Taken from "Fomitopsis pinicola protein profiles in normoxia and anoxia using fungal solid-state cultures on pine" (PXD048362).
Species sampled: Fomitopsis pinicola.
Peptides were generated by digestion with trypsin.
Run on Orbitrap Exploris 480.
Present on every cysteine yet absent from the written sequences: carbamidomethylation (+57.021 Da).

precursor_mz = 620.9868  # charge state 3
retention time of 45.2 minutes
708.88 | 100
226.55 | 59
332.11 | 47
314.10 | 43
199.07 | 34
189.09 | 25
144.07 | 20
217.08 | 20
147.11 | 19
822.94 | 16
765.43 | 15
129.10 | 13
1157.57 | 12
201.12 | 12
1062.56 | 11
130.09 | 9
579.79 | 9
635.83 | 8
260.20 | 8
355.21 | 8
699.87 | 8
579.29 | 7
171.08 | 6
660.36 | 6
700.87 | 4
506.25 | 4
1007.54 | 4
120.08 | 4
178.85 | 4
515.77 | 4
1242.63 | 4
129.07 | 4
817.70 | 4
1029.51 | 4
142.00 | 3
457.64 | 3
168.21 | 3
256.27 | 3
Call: DTDLPTRPGFGTGGTQIK, very likely, 90%
Modified residues: none
Formula: C80H129N23O28
Bonds covered: 8 of 17
Precursor neutral mass: 1859.939 Da
What each peak is: {"imm(F)": 120.08, "y1-H2O": 129.10, "y1-NH3": 130.09, "y1": 147.11, "a2": 189.09, "b2-H2O": 199.07, "b2": 217.08, "y2": 260.20, "b3-H2O": 314.10, "b3": 332.11, "int. PTR": 355.21, "b11^2+": 579.29, "b11^2+ isotope": 579.79, "y13^2+": 660.36, "y14-H2O^2+": 699.87, "y14^2+": 708.88, "y15^2+": 765.43, "y16^2+": 822.94, "y11": 1062.56, "b11": 1157.57}